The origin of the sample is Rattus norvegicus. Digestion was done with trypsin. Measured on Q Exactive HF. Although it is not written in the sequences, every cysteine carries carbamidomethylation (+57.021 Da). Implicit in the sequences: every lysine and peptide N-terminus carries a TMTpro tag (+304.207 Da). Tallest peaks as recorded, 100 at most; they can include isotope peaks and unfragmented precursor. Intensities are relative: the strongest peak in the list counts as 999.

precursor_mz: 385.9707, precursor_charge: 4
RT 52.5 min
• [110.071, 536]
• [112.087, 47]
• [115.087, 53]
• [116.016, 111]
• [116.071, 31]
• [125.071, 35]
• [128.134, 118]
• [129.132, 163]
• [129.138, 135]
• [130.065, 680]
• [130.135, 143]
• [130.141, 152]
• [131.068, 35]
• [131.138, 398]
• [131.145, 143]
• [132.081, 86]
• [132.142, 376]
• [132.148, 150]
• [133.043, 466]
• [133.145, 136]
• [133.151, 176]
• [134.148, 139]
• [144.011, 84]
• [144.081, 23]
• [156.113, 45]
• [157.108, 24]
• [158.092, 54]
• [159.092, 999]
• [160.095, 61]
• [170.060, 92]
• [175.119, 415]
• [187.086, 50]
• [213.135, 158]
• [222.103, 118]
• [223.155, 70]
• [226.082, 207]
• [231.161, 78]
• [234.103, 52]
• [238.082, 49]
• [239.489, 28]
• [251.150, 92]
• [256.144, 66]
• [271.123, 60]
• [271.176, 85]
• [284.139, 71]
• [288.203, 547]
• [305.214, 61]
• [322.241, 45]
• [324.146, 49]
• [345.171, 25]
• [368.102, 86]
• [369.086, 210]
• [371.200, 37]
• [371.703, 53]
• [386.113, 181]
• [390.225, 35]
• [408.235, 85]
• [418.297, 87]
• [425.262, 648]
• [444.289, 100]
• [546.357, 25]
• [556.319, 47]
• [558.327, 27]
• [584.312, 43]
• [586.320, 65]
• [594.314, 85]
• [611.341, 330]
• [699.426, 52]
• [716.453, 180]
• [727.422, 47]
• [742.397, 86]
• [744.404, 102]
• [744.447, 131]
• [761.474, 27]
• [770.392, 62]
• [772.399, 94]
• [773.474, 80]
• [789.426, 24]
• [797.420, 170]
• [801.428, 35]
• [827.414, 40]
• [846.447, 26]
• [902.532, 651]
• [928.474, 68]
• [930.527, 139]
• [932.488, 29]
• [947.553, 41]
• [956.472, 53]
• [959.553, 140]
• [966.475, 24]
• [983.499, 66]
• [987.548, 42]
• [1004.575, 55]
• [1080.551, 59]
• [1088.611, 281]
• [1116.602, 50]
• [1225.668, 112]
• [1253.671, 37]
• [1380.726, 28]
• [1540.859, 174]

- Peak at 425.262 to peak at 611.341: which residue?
  Gap: 186.079 | Match: tryptophan (W) | Residue mass: 186.079

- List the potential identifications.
  RPWWWHLR [99%]

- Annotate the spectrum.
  {"175.119": "y1", "288.203": "y2", "425.262": "y3", "213.135": "y3^2+", "611.341": "y4", "797.420": "y5", "983.499": "y6", "1080.551": "y7", "231.161": "b1^2+", "744.447": "b3", "930.527": "b4", "1116.602": "b5", "1253.671": "b6", "157.108": "y1-18", "158.092": "y1-17", "271.176": "y2-17", "408.235": "y3-17", "594.314": "y4-17", "966.475": "y6-17", "727.422": "b3-17", "716.453": "a3", "902.532": "a4", "1088.611": "a5", "1225.668": "a6", "1540.859": "parent", "223.155": "internal-HL-28", "251.150": "internal-HL", "256.144": "internal-PW-28", "284.139": "internal-PW", "324.146": "internal-WH", "110.071": "H immonium", "112.087": "R-17 immonium", "159.092": "W immonium", "305.214": "cleaved tag", "128.134": "reporter ion", "129.132": "reporter ion", "129.138": "reporter ion", "130.135": "reporter ion", "130.141": "reporter ion", "131.138": "reporter ion", "131.145": "reporter ion", "132.142": "reporter ion", "132.148": "reporter ion", "133.145": "reporter ion", "133.151": "reporter ion", "134.148": "reporter ion", "160.095": "W immonium M+1"}

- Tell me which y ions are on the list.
  y1, y2, y3, y4, y5, y6 and y7.